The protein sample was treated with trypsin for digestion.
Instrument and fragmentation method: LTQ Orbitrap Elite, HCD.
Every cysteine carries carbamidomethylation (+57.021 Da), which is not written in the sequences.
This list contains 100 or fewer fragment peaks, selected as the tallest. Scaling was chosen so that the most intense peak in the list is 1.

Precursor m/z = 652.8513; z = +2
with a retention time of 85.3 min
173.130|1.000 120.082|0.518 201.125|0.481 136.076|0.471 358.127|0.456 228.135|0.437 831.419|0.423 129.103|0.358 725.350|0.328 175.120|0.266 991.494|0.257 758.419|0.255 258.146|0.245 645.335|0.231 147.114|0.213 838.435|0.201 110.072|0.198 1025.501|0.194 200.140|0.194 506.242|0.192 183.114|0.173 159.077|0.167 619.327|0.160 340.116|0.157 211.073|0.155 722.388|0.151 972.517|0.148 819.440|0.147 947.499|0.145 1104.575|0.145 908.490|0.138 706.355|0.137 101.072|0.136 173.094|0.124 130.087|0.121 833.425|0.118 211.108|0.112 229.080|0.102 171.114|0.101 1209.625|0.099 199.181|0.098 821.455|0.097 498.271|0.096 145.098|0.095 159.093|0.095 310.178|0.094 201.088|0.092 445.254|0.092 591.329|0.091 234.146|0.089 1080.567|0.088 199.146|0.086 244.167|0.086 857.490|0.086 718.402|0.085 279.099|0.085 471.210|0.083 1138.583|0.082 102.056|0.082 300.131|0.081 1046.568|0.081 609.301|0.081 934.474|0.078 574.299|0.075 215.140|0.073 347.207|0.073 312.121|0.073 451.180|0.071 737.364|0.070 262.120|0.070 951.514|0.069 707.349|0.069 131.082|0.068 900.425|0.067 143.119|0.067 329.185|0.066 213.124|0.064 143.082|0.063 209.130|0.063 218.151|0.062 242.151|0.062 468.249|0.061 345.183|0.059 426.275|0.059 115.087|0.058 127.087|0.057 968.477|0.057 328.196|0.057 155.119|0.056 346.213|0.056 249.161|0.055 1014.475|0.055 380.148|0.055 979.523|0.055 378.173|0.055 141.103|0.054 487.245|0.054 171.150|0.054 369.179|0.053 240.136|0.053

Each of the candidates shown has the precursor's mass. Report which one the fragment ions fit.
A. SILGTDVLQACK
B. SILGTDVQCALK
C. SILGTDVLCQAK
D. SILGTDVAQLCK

SILGTDVLCQAK, candidate C. In terms of matched b and y ions, the counts are 9 for A, 8 for B, 11 for C and 8 for D.

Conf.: confident
Ions assigned: 147.114 = y1, 218.151 = y2, 346.213 = y3, 506.242 = y4, 619.327 = y5, 718.402 = y6, 833.425 = y7, 934.474 = y8, 991.494 = y9, 1104.575 = y10, 201.125 = b2, 129.103 = y1-H2O, 130.087 = y1-NH3, 200.140 = y2-H2O, 329.185 = y3-NH3, 487.245 = y9-H2O²⁺, 183.114 = b2-H2O, 173.130 = a2, 101.072 = imm. Q